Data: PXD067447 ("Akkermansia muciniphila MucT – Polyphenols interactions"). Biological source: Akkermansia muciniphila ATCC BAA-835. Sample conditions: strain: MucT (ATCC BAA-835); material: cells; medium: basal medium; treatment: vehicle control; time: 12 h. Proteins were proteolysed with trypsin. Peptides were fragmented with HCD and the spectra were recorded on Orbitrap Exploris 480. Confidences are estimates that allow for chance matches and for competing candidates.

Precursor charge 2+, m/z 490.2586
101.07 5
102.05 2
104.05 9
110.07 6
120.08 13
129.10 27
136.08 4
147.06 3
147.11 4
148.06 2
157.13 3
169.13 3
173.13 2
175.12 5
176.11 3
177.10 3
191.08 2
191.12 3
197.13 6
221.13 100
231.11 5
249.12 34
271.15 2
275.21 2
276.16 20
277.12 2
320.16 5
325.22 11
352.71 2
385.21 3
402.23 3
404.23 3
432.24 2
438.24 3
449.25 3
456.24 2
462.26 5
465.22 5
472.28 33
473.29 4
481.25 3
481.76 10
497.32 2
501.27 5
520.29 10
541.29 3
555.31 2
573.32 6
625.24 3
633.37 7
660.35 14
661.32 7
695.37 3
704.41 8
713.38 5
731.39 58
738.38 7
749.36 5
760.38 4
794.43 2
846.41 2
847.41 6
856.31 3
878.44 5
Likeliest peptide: TFASTPVKE
Conf.: very strong
Not ruled out: none
PTMs: none; Precursor mass error: +0.4 ppm; Matched intensity: 61%; Cleavages seen: 6 of 8; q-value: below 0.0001; Source protein: Lnb N-terminal periplasmic domain-containing protein (Amuc_1997, B2UP37); Position in protein: 332-340; Taxon: Akkermansia muciniphila; Measured neutral mass: 978.503 Da; Order not shown by the fragments: T1-F2, P6-V7
Marked peaks:
101.07 5 ?
102.05 2 imm. E
104.05 9 ?
110.07 6 ?
120.08 13 imm. F
129.10 27 ?
136.08 4 ?
147.06 3 ?
147.11 4 ?
148.06 2 y1
157.13 3 ?
169.13 3 internal-PV-28
173.13 2 ?
175.12 5 ?
176.11 3 ?
177.10 3 ?
191.08 2 ?
191.12 3 ?
197.13 6 internal-PV
221.13 100 a2
231.11 5 b2-18
249.12 34 b2
271.15 2 ?
275.21 2 ?
276.16 20 y2
277.12 2 ?
320.16 5 b3
325.22 11 internal-PVK
352.71 2 ?
385.21 3 internal-STPV
402.23 3 ?
404.23 3 ?
432.24 2 ?
438.24 3 ?
449.25 3 ?
456.24 2 ?
462.26 5 ?
465.22 5 ?
472.28 33 y4
473.29 4 ?
481.25 3 parent-18^2
481.76 10 ?
497.32 2 ?
501.27 5 ?
520.29 10 ?
541.29 3 ?
555.31 2 y5-18
573.32 6 y5
625.24 3 ?
633.37 7 ?
660.35 14 y6
661.32 7 ?
695.37 3 ?
704.41 8 ?
713.38 5 y7-18
731.39 58 y7
738.38 7 ?
749.36 5 ?
760.38 4 ?
794.43 2 ?
846.41 2 ?
847.41 6 ?
856.31 3 ?
878.44 5 ?